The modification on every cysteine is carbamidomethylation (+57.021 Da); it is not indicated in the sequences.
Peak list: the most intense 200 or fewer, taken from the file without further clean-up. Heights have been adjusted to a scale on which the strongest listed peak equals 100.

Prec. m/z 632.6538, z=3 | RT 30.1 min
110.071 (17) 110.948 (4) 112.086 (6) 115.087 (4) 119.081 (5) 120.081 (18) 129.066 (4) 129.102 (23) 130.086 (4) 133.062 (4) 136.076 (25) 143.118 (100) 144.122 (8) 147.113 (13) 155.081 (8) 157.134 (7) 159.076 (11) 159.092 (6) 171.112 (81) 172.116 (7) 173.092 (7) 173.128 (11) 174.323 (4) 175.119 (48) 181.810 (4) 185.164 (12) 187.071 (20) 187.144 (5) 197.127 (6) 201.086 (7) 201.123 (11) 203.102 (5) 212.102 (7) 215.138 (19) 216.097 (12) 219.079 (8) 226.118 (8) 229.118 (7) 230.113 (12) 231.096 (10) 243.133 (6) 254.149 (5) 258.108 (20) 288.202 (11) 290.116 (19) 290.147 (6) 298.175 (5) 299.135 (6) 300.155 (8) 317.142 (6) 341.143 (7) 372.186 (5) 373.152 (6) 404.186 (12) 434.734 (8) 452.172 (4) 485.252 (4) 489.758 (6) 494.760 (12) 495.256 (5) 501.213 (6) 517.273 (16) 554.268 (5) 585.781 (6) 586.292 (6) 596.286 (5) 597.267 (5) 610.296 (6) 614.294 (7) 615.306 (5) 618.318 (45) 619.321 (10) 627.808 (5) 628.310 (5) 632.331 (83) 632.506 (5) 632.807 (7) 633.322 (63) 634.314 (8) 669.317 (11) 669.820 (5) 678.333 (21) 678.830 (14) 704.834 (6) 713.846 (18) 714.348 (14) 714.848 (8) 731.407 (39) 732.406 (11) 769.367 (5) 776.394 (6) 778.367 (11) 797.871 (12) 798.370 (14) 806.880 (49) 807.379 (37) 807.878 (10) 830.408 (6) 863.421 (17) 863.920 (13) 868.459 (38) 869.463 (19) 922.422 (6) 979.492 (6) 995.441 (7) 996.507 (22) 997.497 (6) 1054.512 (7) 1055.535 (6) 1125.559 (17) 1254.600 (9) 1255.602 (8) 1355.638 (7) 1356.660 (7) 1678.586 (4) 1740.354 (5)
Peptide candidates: {"AVIGEATEEQHLTLNDR": "99%"}
Mods: none
Theoretical neutral mass: 1894.9385 Da
Mass error: +0.6 ppm
Cleavages seen: 15 of 16
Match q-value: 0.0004
Peak labels: 143.118 a2; 171.112 b2; 806.880 y14++; 175.119 y1; 618.318 y5; 731.407 y6; 868.459 y7; 807.379 y14++ iso1; 996.507 y8; 678.333 y11++; 258.108 internal EQ; 187.071 internal GE; 215.138 internal LT; 869.463 y7 iso1; 713.846 y12++; 110.071 immonium H; 1125.559 y9; 863.421 y15++; 517.273 y4; 678.830 y11++ iso1; 798.370 y14-NH3++; 714.348 y12++ iso1; 863.920 y15++ iso1; 797.871 y14-H2O++; 230.113 internal EQ-CO; 404.186 y3; 669.317 y11-H2O++; 778.367 y13++; 159.076 internal GE-CO; 732.406 y6 iso1; 231.096 internal TE; 807.878 y14++ iso2; 619.321 y5 iso1; 1254.600 y10; 434.734 y7++; 714.848 y12++ iso2; 1255.602 y10 iso1; 155.081 internal AT-H2O; 300.155 internal IGE; 144.122 a2 iso1; 201.086 internal EA; 172.116 b2 iso1; 173.092 internal AT; 1355.638 y11; 489.758 y8-H2O++; 112.086 immonium R-NH3; 704.834 y12-H2O++; 290.147 y2; 197.127 internal LT-H2O; 979.492 y8-NH3; 203.102 internal TE-CO; 627.808 y10++; 628.310 y10++ iso1; 187.144 internal LT-CO; 669.820 y11-H2O++ iso1; 769.367 y13-H2O++

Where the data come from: Protease used: trypsin. Spectra were acquired by HCD fragmentation; the instrument was Q Exactive.